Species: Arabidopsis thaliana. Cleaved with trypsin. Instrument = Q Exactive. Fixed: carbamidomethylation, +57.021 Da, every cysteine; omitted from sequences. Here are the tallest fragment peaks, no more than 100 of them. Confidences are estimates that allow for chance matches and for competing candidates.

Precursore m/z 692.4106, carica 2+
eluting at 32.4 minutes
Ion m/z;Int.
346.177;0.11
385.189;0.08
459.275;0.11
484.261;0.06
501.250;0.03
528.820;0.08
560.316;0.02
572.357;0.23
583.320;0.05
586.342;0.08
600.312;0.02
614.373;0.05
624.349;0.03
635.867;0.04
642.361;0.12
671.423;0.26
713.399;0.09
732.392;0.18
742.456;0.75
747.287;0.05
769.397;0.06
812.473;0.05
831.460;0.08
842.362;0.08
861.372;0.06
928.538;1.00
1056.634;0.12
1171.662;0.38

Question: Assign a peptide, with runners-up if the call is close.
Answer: LVDKWAVLIGGGR 99%

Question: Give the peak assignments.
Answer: 459.275 y5 | 501.250 DKWA internal | 528.820 y10²⁺ | 572.357 y6 | 586.342 y11²⁺ | 624.349 b5-H2O | 635.867 y12²⁺ | 642.361 b5 | 671.423 y7 | 713.399 b6 | 742.456 y8 | 812.473 b7 | 928.538 y9 | 1056.634 y10 | 1171.662 y11